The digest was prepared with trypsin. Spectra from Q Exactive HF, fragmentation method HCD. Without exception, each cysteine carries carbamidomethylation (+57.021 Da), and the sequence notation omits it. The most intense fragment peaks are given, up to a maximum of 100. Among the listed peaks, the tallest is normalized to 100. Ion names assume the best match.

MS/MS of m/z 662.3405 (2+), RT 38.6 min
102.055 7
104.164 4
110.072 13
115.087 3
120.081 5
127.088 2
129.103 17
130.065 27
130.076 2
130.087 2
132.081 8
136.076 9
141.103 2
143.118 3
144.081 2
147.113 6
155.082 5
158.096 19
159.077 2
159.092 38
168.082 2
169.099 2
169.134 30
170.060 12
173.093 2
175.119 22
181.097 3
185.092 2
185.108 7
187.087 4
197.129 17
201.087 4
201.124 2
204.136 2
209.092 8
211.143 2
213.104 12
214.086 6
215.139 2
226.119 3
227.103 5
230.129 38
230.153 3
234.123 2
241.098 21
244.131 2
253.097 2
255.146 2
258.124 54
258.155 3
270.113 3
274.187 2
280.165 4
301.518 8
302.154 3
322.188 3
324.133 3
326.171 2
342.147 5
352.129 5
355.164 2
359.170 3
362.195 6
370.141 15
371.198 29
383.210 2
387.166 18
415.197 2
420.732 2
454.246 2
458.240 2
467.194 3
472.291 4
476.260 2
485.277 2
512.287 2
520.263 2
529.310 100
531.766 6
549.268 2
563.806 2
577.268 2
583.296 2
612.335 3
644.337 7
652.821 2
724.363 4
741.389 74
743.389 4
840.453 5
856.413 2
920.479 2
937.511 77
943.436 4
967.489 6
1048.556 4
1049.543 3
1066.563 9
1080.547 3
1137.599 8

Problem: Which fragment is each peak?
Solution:
- y5, 529.310
- y9, 937.511
- y7, 741.389
- b2, 258.124
- a2, 230.129
- immonium W, 159.092
- internal-PV-28, 169.134
- y7^2, 371.198
- y1, 175.119
- b3, 387.166
- internal-PV, 197.129
- y10, 1066.563
- y11, 1137.599
- internal-EP-18, 209.092
- immonium E, 102.055
- y6, 644.337
- y7-18^2, 362.195
- y8, 840.453
- internal-EP, 227.103
- internal-GP, 155.082
- y7-17, 724.363
- y4, 472.291
- internal-AE, 201.087
- a3, 359.170
- y9-17, 920.479
- y5-17, 512.287
- internal-AE-28, 173.093
- y8^2, 420.732
- y2, 274.187
- internal-EPV, 326.171
- internal-TV, 201.124
- internal-GP-28, 127.088

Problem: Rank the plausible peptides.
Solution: WAEPVPDGPTVR [secure, 99%]

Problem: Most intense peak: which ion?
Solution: m/z 529.310, ion y5, the last 5 residues (GPTVR), charge 1+.